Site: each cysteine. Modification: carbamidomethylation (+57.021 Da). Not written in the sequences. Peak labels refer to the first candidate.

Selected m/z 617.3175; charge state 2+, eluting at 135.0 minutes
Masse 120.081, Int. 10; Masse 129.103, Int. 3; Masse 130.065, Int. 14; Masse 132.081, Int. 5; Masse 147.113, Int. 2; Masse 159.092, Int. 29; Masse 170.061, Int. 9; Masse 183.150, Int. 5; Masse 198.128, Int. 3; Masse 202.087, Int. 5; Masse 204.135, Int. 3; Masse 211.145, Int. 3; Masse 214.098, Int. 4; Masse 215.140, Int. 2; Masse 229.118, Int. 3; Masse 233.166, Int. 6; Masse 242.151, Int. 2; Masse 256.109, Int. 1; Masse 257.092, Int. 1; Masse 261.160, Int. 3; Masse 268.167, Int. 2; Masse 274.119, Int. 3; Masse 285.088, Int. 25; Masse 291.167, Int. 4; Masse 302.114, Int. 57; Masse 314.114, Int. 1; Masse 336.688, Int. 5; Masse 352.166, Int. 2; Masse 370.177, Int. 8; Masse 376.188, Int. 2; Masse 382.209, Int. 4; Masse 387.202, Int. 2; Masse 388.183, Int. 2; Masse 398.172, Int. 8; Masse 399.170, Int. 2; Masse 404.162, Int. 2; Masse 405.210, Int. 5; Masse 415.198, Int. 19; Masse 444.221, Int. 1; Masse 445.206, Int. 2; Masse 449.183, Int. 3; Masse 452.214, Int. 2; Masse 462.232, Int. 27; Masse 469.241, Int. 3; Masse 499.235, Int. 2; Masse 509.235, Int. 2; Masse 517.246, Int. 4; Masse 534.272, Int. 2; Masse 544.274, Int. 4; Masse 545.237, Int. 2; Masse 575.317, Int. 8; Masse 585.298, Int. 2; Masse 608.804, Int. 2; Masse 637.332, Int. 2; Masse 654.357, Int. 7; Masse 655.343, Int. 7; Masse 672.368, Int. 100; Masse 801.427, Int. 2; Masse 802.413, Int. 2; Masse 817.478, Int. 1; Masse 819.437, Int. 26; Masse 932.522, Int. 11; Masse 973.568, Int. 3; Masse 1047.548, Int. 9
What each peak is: 120.081 -> imm F; 129.103 -> y1-H2O+; 147.113 -> y1+; 159.092 -> imm W; 183.150 -> int(PI-CO); 204.135 -> y2+; 211.145 -> int(PI); 229.118 -> int(DL); 233.166 -> int(LF-CO); 261.160 -> int(LF); 268.167 -> int(PIG); 274.119 -> a2+; 291.167 -> y3+; 302.114 -> b2+; 336.688 -> y7++; 376.188 -> int(DLF); 382.209 -> int(PIGN); 387.202 -> a3+; 388.183 -> y4-NH3+; 405.210 -> y4+; 415.198 -> b3+; 444.221 -> y5-H2O+; 445.206 -> y5-NH3+; 462.232 -> y5+; 469.241 -> int(PIGNS); 575.317 -> y6+; 608.804 -> precursor-NH3++; 654.357 -> y7-H2O+; 655.343 -> y7-NH3+; 672.368 -> y7+; 801.427 -> y8-H2O+; 802.413 -> y8-NH3+; 819.437 -> y8+; 932.522 -> y9+; 1047.548 -> y10+
Candidate: WDLFPIGNSGK, probability 99%
Calculated mass: 1232.6190 Da
Error: +1.2 ppm
Cleavages seen: 10 of 10
Species: Homo sapiens
Precursor neutral mass: 1232.620 Da

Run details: The sample originates from Homo sapiens. Conditions of this sample: material: stimulated saliva; extract: LysC and trypsin digest; method: nano-LC C18 reversed phase, Q Exactive HF, top12 DDA HCD. Method used for fragmentation: HCD.